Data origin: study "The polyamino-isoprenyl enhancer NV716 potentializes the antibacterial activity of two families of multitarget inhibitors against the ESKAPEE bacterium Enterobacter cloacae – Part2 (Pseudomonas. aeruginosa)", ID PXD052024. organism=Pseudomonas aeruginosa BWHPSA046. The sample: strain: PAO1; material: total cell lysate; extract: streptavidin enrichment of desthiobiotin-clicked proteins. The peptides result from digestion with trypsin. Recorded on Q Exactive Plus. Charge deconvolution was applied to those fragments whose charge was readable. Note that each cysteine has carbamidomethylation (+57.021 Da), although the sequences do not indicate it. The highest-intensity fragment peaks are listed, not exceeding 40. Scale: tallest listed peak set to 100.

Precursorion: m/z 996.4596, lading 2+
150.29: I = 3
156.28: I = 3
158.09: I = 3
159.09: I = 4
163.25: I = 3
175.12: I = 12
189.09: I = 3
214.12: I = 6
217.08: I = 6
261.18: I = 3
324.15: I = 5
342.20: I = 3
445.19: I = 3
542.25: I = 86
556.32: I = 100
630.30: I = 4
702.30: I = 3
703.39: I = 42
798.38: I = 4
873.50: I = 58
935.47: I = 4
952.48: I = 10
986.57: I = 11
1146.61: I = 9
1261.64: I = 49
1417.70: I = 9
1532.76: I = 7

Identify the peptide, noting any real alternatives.
SEENDGVDCIGLFPGQVR - 99%

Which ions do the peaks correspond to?
158.09 -> y1-NH3; 175.12 -> y1; 189.09 -> a2; 217.08 -> b2; 556.32 -> y5; 703.39 -> y6; 873.50 -> y8; 986.57 -> y9; 1146.61 -> y10; 1261.64 -> y11; 1532.76 -> y14